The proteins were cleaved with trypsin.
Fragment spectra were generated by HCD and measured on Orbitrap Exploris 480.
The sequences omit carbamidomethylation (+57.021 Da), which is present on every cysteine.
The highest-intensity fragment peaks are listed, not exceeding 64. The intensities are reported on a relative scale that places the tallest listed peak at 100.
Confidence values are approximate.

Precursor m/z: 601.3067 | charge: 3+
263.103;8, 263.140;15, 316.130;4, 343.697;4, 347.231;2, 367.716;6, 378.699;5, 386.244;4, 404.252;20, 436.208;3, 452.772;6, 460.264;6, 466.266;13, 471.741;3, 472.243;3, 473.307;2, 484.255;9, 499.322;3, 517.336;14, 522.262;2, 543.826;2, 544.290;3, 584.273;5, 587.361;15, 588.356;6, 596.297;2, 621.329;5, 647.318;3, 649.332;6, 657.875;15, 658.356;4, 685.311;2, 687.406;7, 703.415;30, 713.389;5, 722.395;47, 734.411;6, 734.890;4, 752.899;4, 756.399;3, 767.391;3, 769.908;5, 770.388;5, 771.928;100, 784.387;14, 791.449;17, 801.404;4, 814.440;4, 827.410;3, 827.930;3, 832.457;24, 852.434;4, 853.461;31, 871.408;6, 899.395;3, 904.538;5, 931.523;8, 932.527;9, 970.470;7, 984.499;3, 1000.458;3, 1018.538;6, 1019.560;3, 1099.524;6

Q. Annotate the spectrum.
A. {"y3 +TVK": 347.231, "y4 +G": 404.252, "y5 +L": 517.336, "y6 +W": 703.415, "y7 +E": 832.457, "y8 +W": 1018.538, "y12++": 801.404, "b5": 621.329, "b6 +Y": 784.387, "b7 +W": 970.470, "b8 +E": 1099.524, "y4-H2O": 386.244, "y5-H2O": 499.322, "y6-NH3++": 343.697, "y7-H2O": 814.440, "y10-NH3++": 647.318, "a6": 756.399, "internal-KYEY": 584.273}

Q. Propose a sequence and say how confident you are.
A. VTKYEYWEWLGTVK
P(correct): 90%

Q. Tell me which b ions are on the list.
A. b5, b6, b7 and b8.

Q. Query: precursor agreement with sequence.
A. The calculated m/z equals 601.3102; accordingly, the error equals -5.8 ppm.

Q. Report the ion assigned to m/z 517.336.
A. The peak at m/z 517.336 belongs to y5, i.e. the last 5 residues (LGTVK), charge 1+.